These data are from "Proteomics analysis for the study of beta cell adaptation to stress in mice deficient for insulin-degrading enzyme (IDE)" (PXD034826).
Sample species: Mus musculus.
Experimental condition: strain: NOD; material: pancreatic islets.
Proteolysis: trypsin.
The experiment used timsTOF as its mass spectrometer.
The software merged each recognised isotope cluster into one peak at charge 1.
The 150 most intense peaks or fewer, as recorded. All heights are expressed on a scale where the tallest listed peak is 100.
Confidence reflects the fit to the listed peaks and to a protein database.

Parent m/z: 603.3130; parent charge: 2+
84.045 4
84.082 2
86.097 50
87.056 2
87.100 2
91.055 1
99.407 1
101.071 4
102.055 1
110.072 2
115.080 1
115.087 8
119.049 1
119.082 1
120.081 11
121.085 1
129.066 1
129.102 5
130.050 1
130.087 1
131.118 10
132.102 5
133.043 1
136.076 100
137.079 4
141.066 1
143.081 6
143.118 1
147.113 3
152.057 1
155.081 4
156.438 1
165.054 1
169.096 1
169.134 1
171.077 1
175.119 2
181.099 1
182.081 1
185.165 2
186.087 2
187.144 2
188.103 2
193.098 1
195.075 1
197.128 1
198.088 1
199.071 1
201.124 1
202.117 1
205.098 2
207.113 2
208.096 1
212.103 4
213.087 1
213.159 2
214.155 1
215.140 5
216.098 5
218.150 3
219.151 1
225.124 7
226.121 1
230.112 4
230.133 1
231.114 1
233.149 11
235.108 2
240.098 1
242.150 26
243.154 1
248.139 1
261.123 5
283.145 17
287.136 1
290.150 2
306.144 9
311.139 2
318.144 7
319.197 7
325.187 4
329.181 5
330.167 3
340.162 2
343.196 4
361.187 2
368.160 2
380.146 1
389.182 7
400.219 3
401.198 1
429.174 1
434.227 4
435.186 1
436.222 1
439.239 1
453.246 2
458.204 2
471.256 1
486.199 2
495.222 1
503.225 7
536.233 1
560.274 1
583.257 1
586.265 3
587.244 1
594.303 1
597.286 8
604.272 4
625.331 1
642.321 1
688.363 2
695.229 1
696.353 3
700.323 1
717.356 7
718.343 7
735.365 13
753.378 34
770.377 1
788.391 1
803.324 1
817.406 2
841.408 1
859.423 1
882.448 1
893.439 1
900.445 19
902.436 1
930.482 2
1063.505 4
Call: IQTQPGYANTL (0.99)
Error: +2.2 ppm | Explained intensity: 59% | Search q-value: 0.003 | Source protein: Solute carrier family 25 member 3 (Slc25a3, Q8VEM8) | Residues: 185-195 | Protein's organism: Mus musculus | Peptide ends: one end was not made by the enzyme
Assigned peaks:
ion	m/z
imm. Q-NH3	84.045
imm. L/I	86.097
imm. N	87.056
imm. L/I iso1	87.100
imm. Q	101.071
y1	132.102
imm. Y	136.076
imm. Y iso1	137.079
internal PG	155.081
internal AN	186.087
internal NT-CO	188.103
internal NT-H2O	198.088
internal QT-CO	202.117
internal YA-CO	207.113
internal QT-H2O	212.103
a2	214.155
y2-H2O	215.140
internal NT	216.098
b2-NH3	225.124
internal QT	230.112
internal QT iso1	231.114
y2	233.149
internal YA	235.108
b2	242.150
b2 iso1	243.154
internal ANT	287.136
internal PGY	318.144
b3-H2O	325.187
y3-H2O	329.181
y3-NH3	330.167
b3	343.196
internal PGYA	389.182
y4-H2O	400.219
y4-NH3	401.198
b4-H2O	453.246
b4	471.256
internal PGYAN	503.225
precursor-H2O 2+	594.303
internal PGYANT	604.272
b6	625.331
y7-H2O	717.356
y7-NH3	718.343
y7	735.365
b7-H2O	770.377
b7	788.391
b8	859.423